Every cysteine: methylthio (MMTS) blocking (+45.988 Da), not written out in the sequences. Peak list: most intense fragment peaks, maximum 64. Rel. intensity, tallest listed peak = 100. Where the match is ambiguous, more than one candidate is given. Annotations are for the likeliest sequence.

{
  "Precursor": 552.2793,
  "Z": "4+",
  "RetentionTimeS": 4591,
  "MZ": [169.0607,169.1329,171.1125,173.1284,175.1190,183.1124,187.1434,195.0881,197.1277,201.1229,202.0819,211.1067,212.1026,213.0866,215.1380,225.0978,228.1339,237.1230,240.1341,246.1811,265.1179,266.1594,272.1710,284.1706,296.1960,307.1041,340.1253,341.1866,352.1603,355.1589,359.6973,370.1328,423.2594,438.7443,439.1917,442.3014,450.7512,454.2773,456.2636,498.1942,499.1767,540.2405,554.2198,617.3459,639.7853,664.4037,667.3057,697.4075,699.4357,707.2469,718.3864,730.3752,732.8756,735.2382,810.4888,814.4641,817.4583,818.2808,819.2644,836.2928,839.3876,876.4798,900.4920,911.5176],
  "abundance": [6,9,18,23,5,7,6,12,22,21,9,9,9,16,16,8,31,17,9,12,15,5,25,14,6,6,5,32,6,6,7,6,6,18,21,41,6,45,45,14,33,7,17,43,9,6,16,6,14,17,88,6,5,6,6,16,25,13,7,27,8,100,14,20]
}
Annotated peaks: y8^2 = 456.2636, y4 = 442.3014, b5-17 = 499.1767, y3^2 = 173.1284, internal DSHV = 439.1917, y8 = 911.5176, y7 = 814.4641, b5-18 = 498.1942, y6 = 699.4357, y2 = 246.1811, b12-17^2 = 639.7853, b8-18 = 839.3876, b4-17 = 370.1328, internal PVV = 296.1960, b2-17 = 169.0607, internal HVD = 352.1603, internal DSH = 340.1253, y13^2 = 732.8756
Assignment: QGSNELLDSHVDPDEKPVVK
Estimated confidence: 0.90
Monoisotopic mass: 2205.0913 Da
Mass error: -1.5 ppm
Share of listed intensity explained: 26%
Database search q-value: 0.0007

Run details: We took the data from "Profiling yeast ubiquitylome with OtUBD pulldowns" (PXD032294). The sample comes from Saccharomyces cerevisiae. Sample conditions: material: whole cell lysate, affinity pulldown eluate; medium: YPD; time: mid-exponential phase. Cleaved with trypsin. Analysis was carried out on Q Exactive.